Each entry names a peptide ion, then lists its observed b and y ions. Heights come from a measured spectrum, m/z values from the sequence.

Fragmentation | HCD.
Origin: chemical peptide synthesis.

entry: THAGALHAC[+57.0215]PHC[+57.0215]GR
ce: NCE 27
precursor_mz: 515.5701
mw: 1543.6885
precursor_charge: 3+
239.114|36.0 "b2",
310.151|10.3 "b3",
313.645|4.9 "y5 2+",
344.680|6.8 "b7 2+",
380.198|7.1 "b8 2+",
393.660|3.5 "y6 2+",
429.179|7.1 "y7 2+",
460.214|13.7 "b9 2+",
497.708|10.3 "y8 2+",
551.294|4.1 "b6",
554.250|5.3 "y9 2+",
618.280|28.1 "y11 2+",
626.283|24.1 "y5",
653.798|100.0 "y12 2+",
688.353|1.9 "b7",
722.328|1.8 "y13 2+",
786.313|9.3 "y6",
857.351|8.7 "y7",
994.409|2.6 "y8"
END

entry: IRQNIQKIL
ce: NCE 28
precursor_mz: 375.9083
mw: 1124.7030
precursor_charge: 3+
132.102|15.7 "y1",
199.629|2.8 "b3 2+",
245.186|6.8 "y2",
256.651|5.2 "b4 2+",
270.192|10.0 "b2",
307.715|2.4 "y5 2+",
313.193|3.6 "b5 2+",
373.281|12.3 "y3",
398.251|16.5 "b3",
441.269|6.3 "b7 2+",
497.811|9.0 "b8 2+",
501.340|14.0 "y4",
506.817|2.4 "y8 2+",
512.294|100.0 "b4",
614.424|1.2 "y5",
625.378|11.7 "b5",
753.437|14.6 "b6",
881.532|5.2 "b7"
END

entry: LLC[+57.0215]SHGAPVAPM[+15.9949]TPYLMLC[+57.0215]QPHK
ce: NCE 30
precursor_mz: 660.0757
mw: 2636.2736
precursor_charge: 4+
147.113|11.0 "y1",
227.175|8.6 "b2",
284.172|3.0 "y2",
335.160|2.7 "y5 2+",
370.181|10.6 "b7 2+",
381.224|35.0 "y3",
391.703|11.7 "y6 2+",
418.708|25.3 "b8 2+",
457.223|15.8 "y7 2+",
468.242|18.2 "b9 2+",
503.761|2.9 "b10 2+",
509.283|4.5 "y4",
513.765|4.1 "y8 2+",
544.596|55.4 "y13 3+",
568.275|3.0 "y14 3+",
595.296|4.1 "y9 2+",
611.297|9.1 "b5",
643.823|26.5 "y10 2+",
668.318|10.0 "b6",
669.314|55.8 "y5",
676.328|3.2 "b13 2+",
676.335|3.2 "y18 3+",
694.347|18.3 "y11 2+",
739.356|91.1 "b7",
782.398|58.6 "y6",
816.391|100.0 "y13 2+",
836.408|8.1 "b8",
851.909|16.0 "y14 2+",
913.438|51.1 "y7",
935.477|52.8 "b9",
1006.514|70.8 "b10",
1026.522|17.1 "y8",
1189.586|8.2 "y9",
1286.638|38.4 "y10",
1387.686|18.4 "y11"
END

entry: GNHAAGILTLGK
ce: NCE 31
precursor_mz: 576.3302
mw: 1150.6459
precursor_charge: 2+
147.113|63.7 "y1",
172.072|2.5 "b2",
204.134|61.0 "y2",
309.131|54.1 "b3",
317.218|29.3 "y3",
380.168|46.0 "b4",
418.266|20.9 "y4",
451.205|17.2 "b5",
490.798|100.0 "y10 2+",
503.277|3.5 "b11 2+",
508.226|9.5 "b6",
531.350|13.8 "y5",
547.819|5.5 "y11 2+",
621.310|24.1 "b7",
701.456|24.5 "y7",
772.493|49.2 "y8",
835.442|10.5 "b9",
843.530|45.3 "y9",
948.526|4.6 "b10"
END

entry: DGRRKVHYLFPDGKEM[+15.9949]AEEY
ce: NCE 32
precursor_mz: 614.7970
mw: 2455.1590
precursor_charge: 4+
182.081|100.0 "y1",
243.133|2.0 "b4 2+",
311.124|4.8 "y2",
375.881|9.8 "b9 3+",
424.904|20.7 "b10 3+",
425.244|14.9 "b7 2+",
506.775|8.5 "b8 2+",
557.302|2.4 "b14 3+",
563.317|36.1 "b9 2+",
600.316|6.9 "b15 3+",
636.852|56.2 "b10 2+",
649.328|9.4 "b16 3+",
673.007|6.6 "b17 3+",
685.378|9.1 "b11 2+",
710.010|8.2 "y17 3+",
716.021|17.1 "b18 3+",
742.891|28.6 "b12 2+",
759.036|9.8 "b19 3+",
771.402|12.9 "b13 2+",
835.450|7.3 "b14 2+",
899.971|4.4 "b15 2+"
END

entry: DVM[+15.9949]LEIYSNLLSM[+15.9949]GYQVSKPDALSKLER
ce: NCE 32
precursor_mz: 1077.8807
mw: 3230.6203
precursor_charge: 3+
175.119|28.6 "y1",
215.103|18.2 "b2",
362.138|100.0 "b3",
475.222|29.8 "b4",
514.790|10.5 "y9 2+",
604.265|41.4 "b5",
632.373|7.0 "y5",
717.349|15.7 "b6",
745.457|6.7 "y6",
816.494|18.2 "y7",
845.960|17.2 "y15 2+",
962.993|20.1 "y17 2+",
1019.536|17.6 "y18 2+",
1028.573|68.5 "y9",
1133.099|14.7 "y20 2+",
1176.615|34.6 "y21 2+",
1194.571|9.0 "b10",
1243.700|15.2 "y11",
1258.147|34.7 "y22 2+",
1314.689|20.7 "y23 2+",
1342.769|12.2 "y12",
1379.210|10.1 "y24 2+"
END

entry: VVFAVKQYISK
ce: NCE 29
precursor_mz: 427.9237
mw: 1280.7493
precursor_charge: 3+
147.113|17.1 "y1",
199.144|25.2 "b2",
234.145|34.8 "y2",
346.213|2.4 "b3",
347.229|5.6 "y3",
383.727|8.2 "y6 2+",
417.250|2.2 "b4",
433.261|17.3 "y7 2+",
468.779|28.5 "y8 2+",
510.292|10.0 "y4",
542.313|100.0 "y9 2+",
591.848|23.5 "y10 2+",
638.351|18.0 "y5",
766.446|30.3 "y6",
865.514|20.1 "y7",
936.551|14.4 "y8",
1083.620|1.1 "y9"
END

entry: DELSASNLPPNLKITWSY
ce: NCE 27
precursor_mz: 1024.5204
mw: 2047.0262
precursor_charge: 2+
182.081|4.2 "y1",
245.077|13.3 "b2",
269.113|8.8 "y2",
358.161|8.1 "b3",
445.193|5.6 "b4",
455.193|7.1 "y3",
516.230|3.8 "b5",
556.240|4.0 "y4",
603.262|4.7 "b6",
609.830|3.3 "y10 2+",
669.324|2.1 "y5",
717.305|9.1 "b7",
797.419|10.9 "y6",
797.428|10.9 "b15 2+",
830.389|56.8 "b8",
845.944|2.2 "y15 2+",
890.467|4.3 "b16 2+",
933.983|2.6 "b17 2+",
1024.546|64.0 "y8",
1121.599|8.2 "y9",
1218.652|100.0 "y10",
1251.622|2.3 "b12",
1331.736|4.3 "y11",
1492.801|3.7 "b14",
1532.811|3.1 "y13"
END

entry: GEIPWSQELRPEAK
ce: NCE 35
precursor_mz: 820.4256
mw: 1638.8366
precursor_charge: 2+
147.113|10.1 "y1",
187.071|29.5 "b2",
218.150|13.6 "y2",
300.155|8.0 "b3",
397.208|2.1 "b4",
444.245|17.2 "y4",
529.285|2.2 "y9 2+",
600.346|12.6 "y5",
622.325|11.3 "y10 2+",
670.852|64.5 "y11 2+",
713.430|22.0 "y6",
727.394|5.8 "y12 2+",
842.473|18.6 "y7",
970.532|21.9 "y8",
1057.564|100.0 "y9",
1196.606|2.2 "b10",
1243.643|37.7 "y10",
1340.696|88.2 "y11"
END

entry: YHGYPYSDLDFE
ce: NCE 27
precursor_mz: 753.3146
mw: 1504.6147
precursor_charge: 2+
148.060|30.0 "y1",
295.129|75.0 "y2",
301.130|14.5 "b2",
358.151|16.7 "b3",
391.169|1.9 "b6 2+",
410.156|7.5 "y3",
434.685|1.9 "b7 2+",
492.198|12.8 "b8 2+",
521.214|42.4 "b4",
523.240|2.1 "y4",
548.740|7.0 "b9 2+",
606.254|16.9 "b10 2+",
618.267|6.1 "b5",
638.267|0.7 "y5",
679.788|4.1 "b11 2+",
725.299|1.4 "y6",
781.330|21.9 "b6",
868.362|10.5 "b7",
888.362|0.5 "y7",
983.389|37.1 "b8",
985.415|7.8 "y8",
1096.473|24.6 "b9",
1205.500|0.3 "y10",
1211.500|100.0 "b10",
1358.569|12.9 "b11"
END

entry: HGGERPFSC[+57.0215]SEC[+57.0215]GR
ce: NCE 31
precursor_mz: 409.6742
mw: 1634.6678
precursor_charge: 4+
175.119|28.5 "y1",
195.088|16.4 "b2",
196.589|6.5 "y3 2+",
232.140|36.4 "y2",
252.109|3.5 "b3",
261.130|5.4 "b7 3+",
269.130|8.9 "b5 2+",
317.656|14.8 "b6 2+",
391.191|39.1 "b7 2+",
392.171|100.0 "y3",
434.707|49.4 "b8 2+",
514.722|26.8 "b9 2+",
521.214|21.7 "y4",
537.253|3.8 "b5",
558.238|15.4 "b10 2+",
608.246|11.0 "y5",
622.759|3.6 "b11 2+"
END

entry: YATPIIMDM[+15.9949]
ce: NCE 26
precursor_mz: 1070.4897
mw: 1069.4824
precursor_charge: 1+
166.053|4.3 "y1",
281.080|15.8 "y2",
336.155|6.2 "b3",
412.121|17.8 "y3",
433.208|2.0 "b4",
525.205|32.6 "y4",
546.292|25.6 "b5",
659.376|36.0 "b6",
735.342|100.0 "y6",
790.417|18.7 "b7",
836.389|26.2 "y7",
905.444|12.0 "b8"
END

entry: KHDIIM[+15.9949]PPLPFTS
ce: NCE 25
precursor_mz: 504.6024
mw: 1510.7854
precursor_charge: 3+
106.050|65.9 "y1",
207.098|51.0 "y2",
304.182|2.9 "b5 2+",
377.699|32.9 "b6 2+",
426.226|8.1 "b7 2+",
451.219|5.9 "y4",
474.752|11.5 "b8 2+",
494.272|4.1 "b4",
531.294|100.0 "b9 2+",
579.821|38.7 "b10 2+",
607.356|13.7 "b5",
653.355|84.5 "b11 2+",
692.352|4.3 "y12 2+",
703.879|28.1 "b12 2+",
754.392|20.1 "b6",
1061.581|18.8 "b9"
END